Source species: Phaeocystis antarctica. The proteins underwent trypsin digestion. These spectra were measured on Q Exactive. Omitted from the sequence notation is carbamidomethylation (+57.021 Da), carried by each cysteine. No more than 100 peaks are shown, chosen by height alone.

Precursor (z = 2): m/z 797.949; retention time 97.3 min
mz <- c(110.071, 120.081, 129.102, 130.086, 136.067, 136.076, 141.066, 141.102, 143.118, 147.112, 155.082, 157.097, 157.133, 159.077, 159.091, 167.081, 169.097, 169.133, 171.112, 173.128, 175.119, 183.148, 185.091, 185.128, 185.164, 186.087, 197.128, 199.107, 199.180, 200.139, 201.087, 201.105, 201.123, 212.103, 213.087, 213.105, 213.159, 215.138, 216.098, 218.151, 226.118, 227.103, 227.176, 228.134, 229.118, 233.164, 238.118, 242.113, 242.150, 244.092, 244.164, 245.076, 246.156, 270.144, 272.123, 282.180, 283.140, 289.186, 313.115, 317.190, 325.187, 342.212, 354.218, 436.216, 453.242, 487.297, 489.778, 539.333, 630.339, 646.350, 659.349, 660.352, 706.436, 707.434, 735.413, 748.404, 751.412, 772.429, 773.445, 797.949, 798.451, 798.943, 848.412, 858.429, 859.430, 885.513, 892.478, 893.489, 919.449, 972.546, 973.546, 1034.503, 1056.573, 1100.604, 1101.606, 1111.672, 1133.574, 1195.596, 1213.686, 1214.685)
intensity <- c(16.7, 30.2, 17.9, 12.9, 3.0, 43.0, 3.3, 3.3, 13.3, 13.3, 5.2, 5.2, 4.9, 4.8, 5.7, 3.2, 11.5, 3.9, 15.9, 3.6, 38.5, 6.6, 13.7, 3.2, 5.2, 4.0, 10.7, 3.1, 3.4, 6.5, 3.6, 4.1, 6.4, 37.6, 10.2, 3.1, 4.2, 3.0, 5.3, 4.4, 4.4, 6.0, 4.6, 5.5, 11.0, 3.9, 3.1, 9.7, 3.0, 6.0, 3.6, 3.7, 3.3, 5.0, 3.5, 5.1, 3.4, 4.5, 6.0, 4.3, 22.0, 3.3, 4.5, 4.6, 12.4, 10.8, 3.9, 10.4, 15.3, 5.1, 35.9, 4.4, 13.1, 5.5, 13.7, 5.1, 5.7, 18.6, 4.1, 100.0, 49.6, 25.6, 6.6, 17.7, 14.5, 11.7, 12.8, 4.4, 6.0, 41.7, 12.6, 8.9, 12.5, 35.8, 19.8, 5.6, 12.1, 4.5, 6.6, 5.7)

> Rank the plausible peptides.
* VAPNLQSLIGDAVAAR [0.99]

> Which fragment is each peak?
797.95 [prec^2] | 798.45 [prec^2 iso1] | 972.55 [y10] | 175.12 [y1] | 659.35 [y7] | 1100.60 [y11] | 325.19 [PNL internal] | 1101.61 [y11 iso1] | 772.43 [y8] | 171.11 [b2] | 143.12 [a2] | 973.55 [y10 iso1] | 453.24 [PNLQ internal] | 885.51 [y9] | 487.30 [y5] | 1213.69 [y12] | 244.09 [GDA internal] | 1214.69 [y12 iso1] | 660.35 [y7 iso1] | 317.19 [y3] | 283.14 [APN internal] | 246.16 [y2] | 242.15 [AVA internal]

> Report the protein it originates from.
Nucleolar protein 56 (PANT1444_LOCUS14298, A0A7S0EYM4), residues 305 to 320.

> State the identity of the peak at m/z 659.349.
Ion y7 is the peak at m/z 659.349: the last 7 residues (GDAVAAR), charge 1+.